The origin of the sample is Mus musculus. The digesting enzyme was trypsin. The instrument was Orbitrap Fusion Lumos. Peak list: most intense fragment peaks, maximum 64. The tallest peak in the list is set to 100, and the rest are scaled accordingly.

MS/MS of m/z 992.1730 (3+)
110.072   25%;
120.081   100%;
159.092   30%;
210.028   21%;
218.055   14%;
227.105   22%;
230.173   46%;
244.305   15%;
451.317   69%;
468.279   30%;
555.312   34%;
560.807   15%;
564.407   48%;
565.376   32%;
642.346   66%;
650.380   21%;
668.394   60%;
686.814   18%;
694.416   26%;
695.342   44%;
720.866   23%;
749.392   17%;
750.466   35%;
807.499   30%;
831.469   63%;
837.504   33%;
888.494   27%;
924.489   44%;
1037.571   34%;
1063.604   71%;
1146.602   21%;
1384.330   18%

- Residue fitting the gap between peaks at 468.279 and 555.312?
  Taking the difference yields 87.033, in agreement with serine (S), residue mass 87.032.

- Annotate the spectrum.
  y1 +K(+304.21) at 451.317, y2 +L at 564.407, y4 +GE at 750.466, y5 +S at 837.504, y7 +PE at 1063.604, b1 +(+304.21)-Y at 468.279, b2 +S at 555.312, b3 +L at 668.394, b4 +Y at 831.469, b5 +G at 888.494, b3-H2O at 650.380, internal-PE at 227.105, Imm-F at 120.081

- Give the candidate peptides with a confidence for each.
  (+304.21)-YSLYGSGNNEFFLDPESGELK(+304.21) (confidence 99%)